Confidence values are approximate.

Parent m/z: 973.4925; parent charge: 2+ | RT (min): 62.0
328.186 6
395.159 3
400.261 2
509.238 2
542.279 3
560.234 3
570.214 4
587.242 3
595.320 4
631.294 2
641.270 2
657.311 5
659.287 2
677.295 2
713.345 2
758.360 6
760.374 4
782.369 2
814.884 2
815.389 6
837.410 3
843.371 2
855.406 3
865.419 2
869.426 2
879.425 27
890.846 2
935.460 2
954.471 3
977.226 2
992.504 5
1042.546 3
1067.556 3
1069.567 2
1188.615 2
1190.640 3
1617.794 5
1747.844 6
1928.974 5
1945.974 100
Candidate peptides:
* VVEVDDTPVIPDYDKNK (0.99)
PTMs: none
Chemical formula: C86H136N20O31
Monoisotopic mass: 1944.9680 Da
Precursor mass error: +1.2 ppm
Backbone bonds with an ion: 10 of 16
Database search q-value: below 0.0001
Stretches of unproven order: D12-K17
Identified fragments:
- b3+, 328.186
- b5+, 542.279
- b6+, 657.311
- b7+, 758.360
- y13++, 760.374
- y6+, 782.369
- b8-H2O+, 837.410
- b8+, 855.406
- y15-H2O++, 865.419
- y7+, 879.425
- b9+, 954.471
- y8+, 992.504
- b10+, 1067.556
- y10+, 1188.615
- y15+, 1747.844
- prec+, 1945.974

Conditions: Source organism: Schizosaccharomyces pombe 927. Sample details: material: mitochondria; extract: anti-cMyc immunoprecipitate. The protease used was trypsin. Instrument: timsTOF Pro.